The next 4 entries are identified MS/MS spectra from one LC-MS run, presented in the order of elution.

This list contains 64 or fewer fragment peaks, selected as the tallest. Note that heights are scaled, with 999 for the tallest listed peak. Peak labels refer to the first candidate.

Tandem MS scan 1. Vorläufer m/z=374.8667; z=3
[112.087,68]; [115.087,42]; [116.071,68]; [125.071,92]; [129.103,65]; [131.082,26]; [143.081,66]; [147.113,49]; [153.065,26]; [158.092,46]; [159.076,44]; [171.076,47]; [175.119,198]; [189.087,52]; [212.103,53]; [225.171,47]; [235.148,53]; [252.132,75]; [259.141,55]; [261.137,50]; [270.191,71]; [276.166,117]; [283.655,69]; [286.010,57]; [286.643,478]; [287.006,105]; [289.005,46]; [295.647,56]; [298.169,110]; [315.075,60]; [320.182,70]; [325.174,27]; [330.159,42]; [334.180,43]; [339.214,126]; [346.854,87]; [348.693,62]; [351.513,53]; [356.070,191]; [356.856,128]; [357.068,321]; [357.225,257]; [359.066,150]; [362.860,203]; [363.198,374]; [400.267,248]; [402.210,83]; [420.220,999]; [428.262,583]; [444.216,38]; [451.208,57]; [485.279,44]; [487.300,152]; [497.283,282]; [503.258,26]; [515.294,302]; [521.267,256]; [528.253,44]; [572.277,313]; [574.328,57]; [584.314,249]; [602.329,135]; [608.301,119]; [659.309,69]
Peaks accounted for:
m/z 112.087: imm. R-NH3
m/z 131.082: int SA-CO
m/z 158.092: y1-NH3
m/z 159.076: int SA
m/z 171.076: int ST-H2O
m/z 175.119: y1
m/z 189.087: int ST
m/z 252.132: y5-H2O++
m/z 259.141: y2-NH3
m/z 261.137: y5++
m/z 270.191: b2
m/z 276.166: y2
m/z 295.647: y6-H2O++
m/z 339.214: b3-H2O
m/z 357.225: b3
m/z 363.198: y3
m/z 400.267: a4
m/z 402.210: y4-H2O
m/z 420.220: y4
m/z 428.262: b4
m/z 487.300: a5
m/z 497.283: b5-H2O
m/z 503.258: y5-H2O
m/z 515.294: b5
m/z 521.267: y5
m/z 574.328: a6
m/z 584.314: b6-H2O
m/z 602.329: b6
m/z 608.301: y6
Match: RLSASSTGSTR (99%)
Modified residues: none; Monoisotopic mass: 1121.5789 Da; Residues the ladder does not order: R1-L2

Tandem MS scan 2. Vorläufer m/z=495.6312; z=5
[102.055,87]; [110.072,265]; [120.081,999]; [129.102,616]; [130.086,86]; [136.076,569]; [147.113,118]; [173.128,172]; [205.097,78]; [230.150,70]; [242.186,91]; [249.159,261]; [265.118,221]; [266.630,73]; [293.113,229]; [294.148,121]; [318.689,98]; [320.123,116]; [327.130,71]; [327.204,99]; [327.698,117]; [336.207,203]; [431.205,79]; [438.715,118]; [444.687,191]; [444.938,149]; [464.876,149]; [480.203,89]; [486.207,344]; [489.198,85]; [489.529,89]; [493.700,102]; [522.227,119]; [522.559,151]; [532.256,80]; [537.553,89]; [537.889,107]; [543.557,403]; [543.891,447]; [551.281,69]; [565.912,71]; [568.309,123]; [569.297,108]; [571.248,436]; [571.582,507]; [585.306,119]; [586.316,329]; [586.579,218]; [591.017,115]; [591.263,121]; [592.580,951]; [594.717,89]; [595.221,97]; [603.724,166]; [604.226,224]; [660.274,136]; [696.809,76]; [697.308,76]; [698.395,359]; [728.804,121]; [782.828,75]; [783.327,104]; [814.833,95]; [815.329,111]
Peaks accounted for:
m/z 102.055: imm. E
m/z 110.072: imm. H
m/z 120.081: imm. F
m/z 129.102: y1-H2O
m/z 130.086: y1-NH3
m/z 147.113: y1
m/z 230.150: y2-CH4SO
m/z 242.186: b2
m/z 266.630: y4++
m/z 294.148: y2
m/z 320.123: int FGD
m/z 431.205: y3
m/z 486.207: y11+++
m/z 532.256: y4
m/z 543.557: y13+++
m/z 543.891: y13+++ iso1
m/z 568.309: b5-H2O
m/z 569.297: b5-NH3
m/z 586.316: b5
m/z 592.580: y14+++
m/z 660.274: y10++
m/z 696.809: y11-CH4SO++
m/z 697.308: y11-CH4SO++ iso1
m/z 728.804: y11++
m/z 782.828: y13-CH4SO++
m/z 783.327: y13-CH4SO++ iso1
m/z 814.833: y13++
m/z 815.329: y13++ iso1
Match: LKEQSIFGDHRDEEEETHM(ox)K (99%)
Modified residues: oxidation on M19; Monoisotopic mass: 2473.1180 Da; Residues the ladder does not order: L1-K2, E3-S5, G8-D9, R11-E16

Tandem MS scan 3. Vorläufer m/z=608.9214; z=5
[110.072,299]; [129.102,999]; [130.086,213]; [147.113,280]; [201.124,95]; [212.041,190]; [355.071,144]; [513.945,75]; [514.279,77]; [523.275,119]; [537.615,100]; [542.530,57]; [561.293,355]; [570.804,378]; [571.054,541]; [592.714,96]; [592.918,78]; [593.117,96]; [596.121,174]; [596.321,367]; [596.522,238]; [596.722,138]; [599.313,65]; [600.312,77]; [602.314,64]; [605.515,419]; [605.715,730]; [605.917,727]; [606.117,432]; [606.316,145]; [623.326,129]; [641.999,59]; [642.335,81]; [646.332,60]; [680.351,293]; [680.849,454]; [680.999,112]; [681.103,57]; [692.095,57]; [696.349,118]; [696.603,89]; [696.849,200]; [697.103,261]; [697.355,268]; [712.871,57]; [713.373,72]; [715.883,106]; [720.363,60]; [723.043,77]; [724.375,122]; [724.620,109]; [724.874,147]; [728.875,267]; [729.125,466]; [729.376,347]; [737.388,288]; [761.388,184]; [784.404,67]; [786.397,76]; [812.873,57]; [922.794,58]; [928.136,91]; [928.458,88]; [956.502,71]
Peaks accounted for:
m/z 110.072: imm. H
m/z 129.102: b2++
m/z 130.086: y1-NH3
m/z 147.113: y1
m/z 523.275: b13+++
m/z 537.615: y14+++
m/z 561.293: y15+++
m/z 570.804: y10-H2O++
m/z 596.121: parent-CH4SO^5
m/z 596.321: parent-CH4SO^5 iso1
m/z 596.522: parent-CH4SO^5 iso2
m/z 596.722: parent-CH4SO^5 iso3
m/z 599.313: b15+++
m/z 605.515: parent-NH3^5
m/z 605.715: parent-NH3^5 iso1
m/z 605.917: parent-NH3^5 iso2
m/z 606.117: parent-NH3^5 iso3
m/z 623.326: y11++
m/z 641.999: y17+++
m/z 642.335: y17+++ iso1
m/z 680.849: y12++
m/z 715.883: b12++
m/z 723.043: y19+++
m/z 728.875: y13-NH3++
m/z 729.376: y13-NH3++ iso1
m/z 737.388: y13++
m/z 761.388: b6
m/z 784.404: b13++
Match: KKLEM(ox)DLKDLEAHIDSANKNRDEAIK (90%)
Modified residues: oxidation on M5; Monoisotopic mass: 3039.5659 Da; Residues the ladder does not order: L3-D6, K8-D9, L10-E11, S16-I25

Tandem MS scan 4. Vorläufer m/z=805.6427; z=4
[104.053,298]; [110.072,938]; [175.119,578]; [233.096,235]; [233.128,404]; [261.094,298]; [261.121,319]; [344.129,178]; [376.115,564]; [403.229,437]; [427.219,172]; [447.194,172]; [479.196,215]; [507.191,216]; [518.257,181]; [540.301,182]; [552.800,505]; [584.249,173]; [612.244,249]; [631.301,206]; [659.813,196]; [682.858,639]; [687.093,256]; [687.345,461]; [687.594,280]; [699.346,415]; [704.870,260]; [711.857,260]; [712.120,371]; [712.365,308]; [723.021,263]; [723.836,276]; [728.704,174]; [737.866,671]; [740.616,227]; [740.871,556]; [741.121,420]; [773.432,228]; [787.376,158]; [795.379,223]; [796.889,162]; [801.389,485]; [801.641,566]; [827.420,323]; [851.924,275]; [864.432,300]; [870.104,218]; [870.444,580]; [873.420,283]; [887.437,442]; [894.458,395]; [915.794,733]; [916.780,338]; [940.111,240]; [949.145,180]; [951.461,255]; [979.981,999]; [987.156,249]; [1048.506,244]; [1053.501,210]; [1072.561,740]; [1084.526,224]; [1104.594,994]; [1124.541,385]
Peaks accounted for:
m/z 104.053: imm. M
m/z 110.072: imm. H
m/z 175.119: y1
m/z 233.096: a2
m/z 261.094: b2
m/z 376.115: b3
m/z 403.229: y3
m/z 518.257: y4
m/z 584.249: a5
m/z 612.244: b5
m/z 631.301: b11++
m/z 659.813: b12++
m/z 699.346: y21+++
m/z 723.021: y22+++
m/z 723.836: b13++
m/z 737.866: y15++
m/z 740.616: y29++++
m/z 740.871: y29++++ iso1
m/z 741.121: y29++++ iso2
m/z 795.379: y16++
m/z 801.389: parent-NH3++++
m/z 801.641: parent-NH3++++ iso1
m/z 827.420: y25+++
m/z 851.924: y17++
m/z 870.104: y26+++
m/z 870.444: y26+++ iso1
m/z 873.420: b16++
m/z 887.437: y18++
m/z 915.794: y27+++
m/z 951.461: y19++
m/z 979.981: y20++
m/z 987.156: y29+++
m/z 1048.506: y21++
m/z 1053.501: b9
m/z 1124.541: b10
Match: MEDVHQTLVAHGQALDAGRGGSGATLEDLDR (99%)
Modified residues: none; Monoisotopic mass: 3218.5375 Da; Residues the ladder does not order: M1-E2, T7-V9, A17-E27, L29-D30

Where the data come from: The sample material stems from Homo sapiens. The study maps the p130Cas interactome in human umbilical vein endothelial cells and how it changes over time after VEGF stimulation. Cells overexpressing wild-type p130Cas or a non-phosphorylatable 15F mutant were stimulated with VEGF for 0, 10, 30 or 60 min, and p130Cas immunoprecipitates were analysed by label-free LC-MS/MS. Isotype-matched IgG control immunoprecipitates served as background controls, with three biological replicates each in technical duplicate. Sample details: strain: HUVEC; material: endothelial cell lysate immunoprecipitate; genotype: p130Cas 15F mutant overexpression; treatment: VEGF; time: 30 min; extract: p130Cas IP; method: nanoLC-MS/MS Q Exactive, label-free DDA. Proteins were digested with trypsin. Fragmentation mode: HCD.